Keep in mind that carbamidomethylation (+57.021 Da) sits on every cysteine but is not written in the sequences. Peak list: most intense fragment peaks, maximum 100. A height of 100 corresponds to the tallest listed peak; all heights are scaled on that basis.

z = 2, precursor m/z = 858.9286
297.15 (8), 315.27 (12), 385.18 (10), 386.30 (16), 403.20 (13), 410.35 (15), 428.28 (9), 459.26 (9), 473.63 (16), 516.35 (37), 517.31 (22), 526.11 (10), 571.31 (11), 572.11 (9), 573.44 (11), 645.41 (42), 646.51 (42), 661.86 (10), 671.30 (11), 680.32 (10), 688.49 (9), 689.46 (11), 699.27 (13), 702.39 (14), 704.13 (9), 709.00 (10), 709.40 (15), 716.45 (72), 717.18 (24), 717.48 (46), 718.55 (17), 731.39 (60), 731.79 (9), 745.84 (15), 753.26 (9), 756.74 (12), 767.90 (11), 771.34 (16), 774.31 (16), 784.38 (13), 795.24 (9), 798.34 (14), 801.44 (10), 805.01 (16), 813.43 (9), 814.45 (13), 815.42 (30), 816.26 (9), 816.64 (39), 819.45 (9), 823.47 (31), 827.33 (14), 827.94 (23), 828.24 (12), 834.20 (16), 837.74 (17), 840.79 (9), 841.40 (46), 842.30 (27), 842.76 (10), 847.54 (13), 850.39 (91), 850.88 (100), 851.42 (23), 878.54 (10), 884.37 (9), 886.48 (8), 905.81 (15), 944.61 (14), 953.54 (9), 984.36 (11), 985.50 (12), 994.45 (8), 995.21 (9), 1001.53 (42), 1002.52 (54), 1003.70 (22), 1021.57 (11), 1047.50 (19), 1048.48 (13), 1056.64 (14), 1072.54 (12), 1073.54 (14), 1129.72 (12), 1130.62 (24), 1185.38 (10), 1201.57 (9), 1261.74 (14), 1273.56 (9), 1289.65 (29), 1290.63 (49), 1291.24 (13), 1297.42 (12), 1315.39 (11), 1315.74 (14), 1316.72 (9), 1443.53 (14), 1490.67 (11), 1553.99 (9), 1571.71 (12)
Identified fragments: y3 +QQK = 403.20 | y4 +L = 516.35 | y5 +E = 645.41 | y6 +A = 716.45 | y7 +V = 815.42 | y8 +E = 944.61 | y9 +G = 1001.53 | y10 +Q = 1129.72 | y11 +C = 1289.65 | b3 +LNS = 315.27 | b4 +L = 428.28 | b10 = 1072.54 | b11 +E = 1201.57 | b3-18 = 297.15 | b4-18 = 410.35 | b5-17 = 571.31 | b6-17 = 699.27 | b8-18 = 884.37 | p-18(2+) = 850.39 | p-17(2+) = 850.88 | y7 M+1 = 816.26
Match: LNSLCQGEVAELQQK (near certain)
Formula: C71H121N21O26S
Calculated mass: 1715.8512 Da
Bond coverage: 10 of 14
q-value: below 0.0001

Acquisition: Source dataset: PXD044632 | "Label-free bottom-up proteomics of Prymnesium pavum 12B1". The biological source of the sample is Prymnesium parvum. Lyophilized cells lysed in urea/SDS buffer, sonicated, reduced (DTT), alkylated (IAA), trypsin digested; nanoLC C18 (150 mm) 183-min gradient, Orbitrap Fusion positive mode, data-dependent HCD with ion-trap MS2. The sample: strain: 12B1; material: lyophilized cell pellet; extract: tryptic peptides (urea/SDS lysate). The protease used was trypsin. Spectra from Orbitrap Fusion, fragmentation method CID. Expect fragment mass errors of up to 0.5 m/z.